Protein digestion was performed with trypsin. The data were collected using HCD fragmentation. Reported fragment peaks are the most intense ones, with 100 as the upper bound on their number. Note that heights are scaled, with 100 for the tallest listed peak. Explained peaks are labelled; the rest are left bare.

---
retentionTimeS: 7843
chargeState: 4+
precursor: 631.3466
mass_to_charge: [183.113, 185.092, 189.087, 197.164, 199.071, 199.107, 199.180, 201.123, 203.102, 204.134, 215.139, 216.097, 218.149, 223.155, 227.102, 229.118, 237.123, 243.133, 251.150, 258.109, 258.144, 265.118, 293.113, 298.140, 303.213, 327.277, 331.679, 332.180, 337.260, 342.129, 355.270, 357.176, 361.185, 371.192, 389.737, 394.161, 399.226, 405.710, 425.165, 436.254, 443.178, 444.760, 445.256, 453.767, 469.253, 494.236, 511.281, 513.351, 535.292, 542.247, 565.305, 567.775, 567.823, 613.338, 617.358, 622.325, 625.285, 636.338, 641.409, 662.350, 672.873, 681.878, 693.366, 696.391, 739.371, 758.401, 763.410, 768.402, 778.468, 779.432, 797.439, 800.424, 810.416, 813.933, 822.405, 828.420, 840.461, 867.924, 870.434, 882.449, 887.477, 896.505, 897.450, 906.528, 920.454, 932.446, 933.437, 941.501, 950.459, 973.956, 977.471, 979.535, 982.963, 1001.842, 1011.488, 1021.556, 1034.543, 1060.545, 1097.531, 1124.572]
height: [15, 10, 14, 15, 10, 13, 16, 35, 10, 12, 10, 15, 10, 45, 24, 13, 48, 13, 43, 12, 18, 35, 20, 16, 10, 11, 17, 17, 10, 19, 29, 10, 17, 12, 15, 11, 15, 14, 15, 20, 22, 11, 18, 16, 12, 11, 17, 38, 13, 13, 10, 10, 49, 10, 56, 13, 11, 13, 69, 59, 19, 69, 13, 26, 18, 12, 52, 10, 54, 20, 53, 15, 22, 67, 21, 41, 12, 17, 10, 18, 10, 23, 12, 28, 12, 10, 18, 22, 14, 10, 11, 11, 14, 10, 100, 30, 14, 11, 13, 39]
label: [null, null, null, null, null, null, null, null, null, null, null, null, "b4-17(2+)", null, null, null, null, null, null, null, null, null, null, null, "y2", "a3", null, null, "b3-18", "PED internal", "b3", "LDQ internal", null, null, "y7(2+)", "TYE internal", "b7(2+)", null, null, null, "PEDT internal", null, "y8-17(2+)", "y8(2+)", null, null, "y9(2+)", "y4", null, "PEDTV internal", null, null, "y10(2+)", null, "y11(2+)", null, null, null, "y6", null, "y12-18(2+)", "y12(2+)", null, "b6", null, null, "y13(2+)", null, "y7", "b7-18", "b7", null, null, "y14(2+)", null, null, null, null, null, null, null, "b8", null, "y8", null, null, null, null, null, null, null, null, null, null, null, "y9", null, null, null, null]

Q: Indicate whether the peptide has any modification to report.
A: Negative.

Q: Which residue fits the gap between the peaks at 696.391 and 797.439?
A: Difference 101.048, in line with threonine (T) (residue mass 101.048).

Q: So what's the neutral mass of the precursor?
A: Result 2521.357 Da; calc: (m/z − 1.00728) × 4.

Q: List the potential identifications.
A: KILPEDTVTYEVLDQHGAPLKR
Estimated probability: 99%
Close rivals: none
Probable second peptide in the scan: HLENVAEFFR [z=2] - 251.15 (b2), 469.25 (y3), 494.24 (b4), 768.40 (y6), 882.45 (y7), 1011.49 (y8), 1124.57 (y9)